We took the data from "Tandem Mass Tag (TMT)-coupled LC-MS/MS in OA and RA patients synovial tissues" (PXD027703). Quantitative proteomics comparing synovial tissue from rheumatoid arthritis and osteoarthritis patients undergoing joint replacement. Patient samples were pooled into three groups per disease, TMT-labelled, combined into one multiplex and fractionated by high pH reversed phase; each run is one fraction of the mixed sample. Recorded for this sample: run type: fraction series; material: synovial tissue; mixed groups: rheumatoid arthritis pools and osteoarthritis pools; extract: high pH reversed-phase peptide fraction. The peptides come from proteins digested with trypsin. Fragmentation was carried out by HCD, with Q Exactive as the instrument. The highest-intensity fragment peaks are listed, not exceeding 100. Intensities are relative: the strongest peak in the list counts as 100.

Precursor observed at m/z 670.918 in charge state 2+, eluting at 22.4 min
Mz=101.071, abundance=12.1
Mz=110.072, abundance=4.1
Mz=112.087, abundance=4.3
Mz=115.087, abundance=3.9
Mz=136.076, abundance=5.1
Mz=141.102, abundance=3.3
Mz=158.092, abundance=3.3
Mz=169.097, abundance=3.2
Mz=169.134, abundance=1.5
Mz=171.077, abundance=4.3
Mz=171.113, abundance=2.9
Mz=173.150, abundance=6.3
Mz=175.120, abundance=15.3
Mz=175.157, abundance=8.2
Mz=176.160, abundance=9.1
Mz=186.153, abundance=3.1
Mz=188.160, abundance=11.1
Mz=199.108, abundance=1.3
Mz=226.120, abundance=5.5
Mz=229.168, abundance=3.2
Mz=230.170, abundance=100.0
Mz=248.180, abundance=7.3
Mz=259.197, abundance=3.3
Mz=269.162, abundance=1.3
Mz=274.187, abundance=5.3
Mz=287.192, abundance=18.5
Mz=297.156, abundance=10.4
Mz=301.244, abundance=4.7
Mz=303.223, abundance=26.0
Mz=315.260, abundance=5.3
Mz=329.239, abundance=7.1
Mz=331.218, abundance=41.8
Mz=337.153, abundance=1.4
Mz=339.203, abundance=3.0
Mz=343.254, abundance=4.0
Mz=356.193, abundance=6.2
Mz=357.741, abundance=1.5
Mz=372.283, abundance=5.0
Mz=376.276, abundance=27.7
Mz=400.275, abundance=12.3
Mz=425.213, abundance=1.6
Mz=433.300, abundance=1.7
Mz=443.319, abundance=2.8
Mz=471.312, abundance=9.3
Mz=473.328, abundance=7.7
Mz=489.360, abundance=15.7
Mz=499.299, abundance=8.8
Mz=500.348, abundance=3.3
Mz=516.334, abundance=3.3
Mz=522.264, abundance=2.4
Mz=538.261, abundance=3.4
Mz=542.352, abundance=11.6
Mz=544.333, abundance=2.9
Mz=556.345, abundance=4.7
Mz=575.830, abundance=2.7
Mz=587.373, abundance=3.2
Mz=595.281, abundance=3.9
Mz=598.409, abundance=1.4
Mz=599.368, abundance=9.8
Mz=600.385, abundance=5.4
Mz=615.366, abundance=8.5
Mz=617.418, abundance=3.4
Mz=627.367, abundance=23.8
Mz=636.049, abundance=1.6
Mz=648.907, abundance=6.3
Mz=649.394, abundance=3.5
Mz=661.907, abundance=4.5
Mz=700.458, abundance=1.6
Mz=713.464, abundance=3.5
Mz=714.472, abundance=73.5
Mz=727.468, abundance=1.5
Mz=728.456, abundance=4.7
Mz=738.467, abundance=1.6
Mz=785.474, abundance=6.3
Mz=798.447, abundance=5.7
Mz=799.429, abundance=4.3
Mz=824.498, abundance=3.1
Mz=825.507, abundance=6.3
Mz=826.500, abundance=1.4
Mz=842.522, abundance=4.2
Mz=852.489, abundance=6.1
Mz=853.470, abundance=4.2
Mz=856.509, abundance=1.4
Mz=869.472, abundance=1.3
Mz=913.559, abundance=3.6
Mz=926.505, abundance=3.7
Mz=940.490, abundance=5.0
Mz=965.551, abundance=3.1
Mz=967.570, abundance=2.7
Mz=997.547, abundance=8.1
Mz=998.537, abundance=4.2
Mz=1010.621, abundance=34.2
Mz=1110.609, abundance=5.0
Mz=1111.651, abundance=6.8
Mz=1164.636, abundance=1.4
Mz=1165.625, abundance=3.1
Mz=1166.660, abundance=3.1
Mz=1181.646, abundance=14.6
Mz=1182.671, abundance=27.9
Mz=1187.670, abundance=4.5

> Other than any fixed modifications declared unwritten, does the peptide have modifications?
Yes, a TMT 6/10/11-plex tag on the N-terminus and a TMT 6/10/11-plex tag on K8.

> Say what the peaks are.
101.071  Q immonium
230.170  intact tag
297.156  internal PAQ
303.223  a1
331.218  b1
339.203  internal PQL
357.741  y4^2+
376.276  y1
400.275  a2
425.213  internal AQPQ
471.312  a3
489.360  y2
522.264  internal PAQPQ
599.368  a4
617.418  y3
627.367  b4
714.472  y4
825.507  y5-17
913.559  y6
1010.621  y7

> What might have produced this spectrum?
(+229.16)-TPAQPQLK(+229.16) (very strong, 99%)

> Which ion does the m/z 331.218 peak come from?
m/z 331.218 is assigned as b1, that is, the first residue (T), charge 1+.

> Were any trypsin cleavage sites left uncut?
It has none.